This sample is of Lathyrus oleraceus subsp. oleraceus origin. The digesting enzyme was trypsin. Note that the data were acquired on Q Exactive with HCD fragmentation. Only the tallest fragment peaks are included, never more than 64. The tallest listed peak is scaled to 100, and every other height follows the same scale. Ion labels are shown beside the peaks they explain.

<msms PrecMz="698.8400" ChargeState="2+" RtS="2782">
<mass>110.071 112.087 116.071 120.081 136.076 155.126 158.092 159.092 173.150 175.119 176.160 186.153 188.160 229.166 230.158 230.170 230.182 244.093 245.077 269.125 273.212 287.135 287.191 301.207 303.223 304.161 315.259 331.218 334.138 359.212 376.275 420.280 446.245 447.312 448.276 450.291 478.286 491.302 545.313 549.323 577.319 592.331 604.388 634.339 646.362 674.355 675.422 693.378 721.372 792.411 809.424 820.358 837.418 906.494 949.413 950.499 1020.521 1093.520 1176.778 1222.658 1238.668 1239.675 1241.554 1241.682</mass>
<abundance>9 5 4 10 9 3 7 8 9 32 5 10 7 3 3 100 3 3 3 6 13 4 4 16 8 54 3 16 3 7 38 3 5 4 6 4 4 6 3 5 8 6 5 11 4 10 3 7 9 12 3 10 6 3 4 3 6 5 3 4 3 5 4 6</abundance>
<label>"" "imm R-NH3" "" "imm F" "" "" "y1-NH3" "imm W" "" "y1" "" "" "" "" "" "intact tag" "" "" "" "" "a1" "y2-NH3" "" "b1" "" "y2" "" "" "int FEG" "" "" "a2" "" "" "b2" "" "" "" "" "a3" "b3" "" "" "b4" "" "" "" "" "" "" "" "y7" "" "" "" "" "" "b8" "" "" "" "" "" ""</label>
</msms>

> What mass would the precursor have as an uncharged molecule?
1395.665 Da [(m/z − 1.00728) × 2].

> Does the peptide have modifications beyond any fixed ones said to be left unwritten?
Yes. Present: a TMT 6/10/11-plex tag on the N-terminus.

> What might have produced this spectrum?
{"[TMT6plex]-AFEGWGTDER": "99%"}
Probable second peptide in the scan: [TMT6plex]-TFNEALDK[TMT6plex], 2+, precursor 698.40. Ions: 376.28 y1, 478.29 b2, 491.30 y2, 592.33 b3, 604.39 y3, 675.42 y4, 721.37 b4, 792.41 b5, 1020.52 b7